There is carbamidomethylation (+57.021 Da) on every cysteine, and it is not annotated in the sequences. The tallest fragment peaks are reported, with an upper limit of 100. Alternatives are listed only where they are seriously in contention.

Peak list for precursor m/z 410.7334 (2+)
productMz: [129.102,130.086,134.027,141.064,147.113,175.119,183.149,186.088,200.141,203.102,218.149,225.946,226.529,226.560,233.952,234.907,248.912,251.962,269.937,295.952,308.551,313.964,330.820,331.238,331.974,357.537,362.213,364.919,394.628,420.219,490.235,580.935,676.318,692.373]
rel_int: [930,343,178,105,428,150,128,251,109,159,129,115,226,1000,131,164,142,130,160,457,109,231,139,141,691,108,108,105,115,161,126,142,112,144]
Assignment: KVM[Oxidation]DLAK
Probability correct: 0.98
Other candidates: none in contention
Chemical formula: C35H65N9O11S
Calculated monoisotopic mass: 819.4524 Da
Share of listed intensity explained: 30%
Backbone bonds with an ion: 4 of 6
Residues the ladder does not order: V2-D4
Peak labels: 129.102 y1-H2O, 130.086 y1-NH3, 147.113 y1, 200.141 y2-H2O, 218.149 y2, 331.238 y3, 490.235 b4, 692.373 y6

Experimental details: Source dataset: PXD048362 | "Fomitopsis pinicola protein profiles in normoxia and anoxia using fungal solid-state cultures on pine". Sample organism: Fomitopsis pinicola. enzyme=trypsin. The experiment used Orbitrap Exploris 480 as its mass spectrometer.